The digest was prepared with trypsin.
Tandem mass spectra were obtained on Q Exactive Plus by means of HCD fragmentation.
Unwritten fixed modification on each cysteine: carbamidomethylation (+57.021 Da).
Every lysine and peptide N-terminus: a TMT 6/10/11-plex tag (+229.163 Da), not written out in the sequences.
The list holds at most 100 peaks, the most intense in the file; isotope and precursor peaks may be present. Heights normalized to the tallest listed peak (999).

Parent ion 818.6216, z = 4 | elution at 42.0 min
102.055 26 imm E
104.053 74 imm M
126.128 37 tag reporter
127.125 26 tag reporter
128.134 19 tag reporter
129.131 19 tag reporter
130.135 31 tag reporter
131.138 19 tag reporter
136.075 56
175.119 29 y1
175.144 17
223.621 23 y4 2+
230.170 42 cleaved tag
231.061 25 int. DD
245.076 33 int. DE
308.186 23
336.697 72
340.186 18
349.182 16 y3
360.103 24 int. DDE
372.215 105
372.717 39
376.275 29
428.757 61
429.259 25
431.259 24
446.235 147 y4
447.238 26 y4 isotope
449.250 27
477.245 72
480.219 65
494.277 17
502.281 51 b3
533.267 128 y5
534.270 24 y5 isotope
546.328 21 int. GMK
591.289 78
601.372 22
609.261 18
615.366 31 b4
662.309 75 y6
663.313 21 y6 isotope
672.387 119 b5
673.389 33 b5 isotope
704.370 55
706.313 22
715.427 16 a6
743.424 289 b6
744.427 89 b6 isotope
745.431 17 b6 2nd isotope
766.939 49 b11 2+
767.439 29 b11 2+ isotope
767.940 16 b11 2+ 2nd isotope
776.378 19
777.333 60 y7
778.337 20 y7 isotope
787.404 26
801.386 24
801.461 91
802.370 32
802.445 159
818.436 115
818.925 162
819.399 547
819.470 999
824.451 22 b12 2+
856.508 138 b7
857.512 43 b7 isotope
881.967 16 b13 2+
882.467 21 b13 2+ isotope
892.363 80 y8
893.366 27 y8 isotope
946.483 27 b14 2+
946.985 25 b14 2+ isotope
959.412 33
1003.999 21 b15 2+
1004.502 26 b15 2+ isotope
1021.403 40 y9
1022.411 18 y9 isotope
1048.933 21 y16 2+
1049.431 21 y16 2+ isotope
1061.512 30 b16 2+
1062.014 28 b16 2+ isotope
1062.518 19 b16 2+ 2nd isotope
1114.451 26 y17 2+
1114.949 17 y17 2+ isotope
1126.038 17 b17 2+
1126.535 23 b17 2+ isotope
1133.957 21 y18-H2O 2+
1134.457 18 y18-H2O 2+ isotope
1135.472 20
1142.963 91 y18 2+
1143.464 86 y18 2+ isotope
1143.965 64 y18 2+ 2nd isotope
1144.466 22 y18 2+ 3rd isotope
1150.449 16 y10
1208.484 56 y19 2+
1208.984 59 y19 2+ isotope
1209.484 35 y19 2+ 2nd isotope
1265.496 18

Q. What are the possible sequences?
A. NSALGALMGMKDDEDDEEDDESPSSR
Confidence: 0.99

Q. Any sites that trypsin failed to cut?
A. The missed-cleavage count is 1, with no cut after K11.

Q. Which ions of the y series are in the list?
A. y1, y3, y4, y5, y6, y7, y8, y9, y10, y16, y17, y18 and y19.